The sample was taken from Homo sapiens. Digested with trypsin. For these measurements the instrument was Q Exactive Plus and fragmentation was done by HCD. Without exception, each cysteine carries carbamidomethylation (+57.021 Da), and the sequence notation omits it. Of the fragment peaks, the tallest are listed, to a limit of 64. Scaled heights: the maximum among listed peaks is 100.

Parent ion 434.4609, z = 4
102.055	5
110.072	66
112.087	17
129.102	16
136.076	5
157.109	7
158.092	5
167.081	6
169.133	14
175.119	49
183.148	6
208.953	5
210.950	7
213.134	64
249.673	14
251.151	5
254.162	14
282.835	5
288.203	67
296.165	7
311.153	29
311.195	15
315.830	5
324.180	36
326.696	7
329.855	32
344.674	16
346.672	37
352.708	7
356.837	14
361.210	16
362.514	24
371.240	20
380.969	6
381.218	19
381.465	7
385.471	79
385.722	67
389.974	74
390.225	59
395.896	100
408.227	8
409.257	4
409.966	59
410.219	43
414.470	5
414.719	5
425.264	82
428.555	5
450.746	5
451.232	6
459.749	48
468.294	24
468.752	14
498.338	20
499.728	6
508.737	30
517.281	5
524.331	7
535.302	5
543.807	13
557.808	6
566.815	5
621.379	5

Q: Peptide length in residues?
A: Residues: 13.

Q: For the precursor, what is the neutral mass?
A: Multiplying (m/z − 1.00728) by 4 gives a neutral mass of 1733.814 Da.

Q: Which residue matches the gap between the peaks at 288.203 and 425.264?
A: The match is histidine (H): gap 137.061, residue mass 137.059.

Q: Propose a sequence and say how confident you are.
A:
* RPIERS[Phospho]QS[Phospho]PVHLR (0.99)

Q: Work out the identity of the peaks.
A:
| m/z | ion |
|---|---|
| 175.119 | y1 |
| 288.203 | y2 |
| 425.264 | y3 |
| 213.134 | y3^2+ |
| 524.331 | y4 |
| 621.379 | y5 |
| 311.195 | y5^2+ |
| 254.162 | b2 |
| 326.696 | b5^2+ |
| 157.109 | y1-H2O |
| 158.092 | y1-NH3 |
| 361.210 | b6-H3PO4^2+ |
| 508.737 | b8-H3PO4^2+ |
| 409.966 | precursor-H3PO4^4+ |
| 102.055 | immonium E |
| 110.072 | immonium H |
| 112.087 | immonium R-NH3 |
| 410.219 | precursor-H3PO4^4+ isotope |